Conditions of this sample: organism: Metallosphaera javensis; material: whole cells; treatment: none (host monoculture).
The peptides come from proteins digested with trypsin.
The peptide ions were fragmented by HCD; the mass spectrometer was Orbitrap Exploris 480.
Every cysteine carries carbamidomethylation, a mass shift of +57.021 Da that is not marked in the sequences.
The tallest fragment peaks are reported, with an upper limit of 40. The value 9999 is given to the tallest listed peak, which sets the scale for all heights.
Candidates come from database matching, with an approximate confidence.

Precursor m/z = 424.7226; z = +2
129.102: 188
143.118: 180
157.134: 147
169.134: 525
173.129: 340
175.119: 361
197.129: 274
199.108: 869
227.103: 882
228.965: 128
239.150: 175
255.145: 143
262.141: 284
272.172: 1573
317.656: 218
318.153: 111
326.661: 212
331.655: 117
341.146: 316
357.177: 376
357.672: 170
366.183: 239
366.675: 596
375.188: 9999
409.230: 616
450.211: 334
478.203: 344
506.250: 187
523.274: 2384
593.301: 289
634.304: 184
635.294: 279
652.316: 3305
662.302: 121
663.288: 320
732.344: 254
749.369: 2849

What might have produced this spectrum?
VPENHPR [99%]

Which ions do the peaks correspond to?
169.13 -> a2, 175.12 -> y1, 197.13 -> b2, 199.11 -> internal PE-CO, 227.10 -> internal PE, 255.15 -> y2-NH3, 262.14 -> y4^2, 272.17 -> y2, 317.66 -> y5-H2O^2, 326.66 -> y5^2, 341.15 -> internal PEN, 366.18 -> y6-H2O^2, 366.68 -> y6-NH3^2, 375.19 -> y6^2, 409.23 -> y3, 478.20 -> internal PENH, 506.25 -> y4-NH3, 523.27 -> y4, 634.30 -> y5-H2O, 635.29 -> y5-NH3, 652.32 -> y5, 732.34 -> y6-NH3, 749.37 -> y6

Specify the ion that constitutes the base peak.
The ion at m/z 375.188 is y6^2, corresponding to the last 6 residues (PENHPR), charge 2+.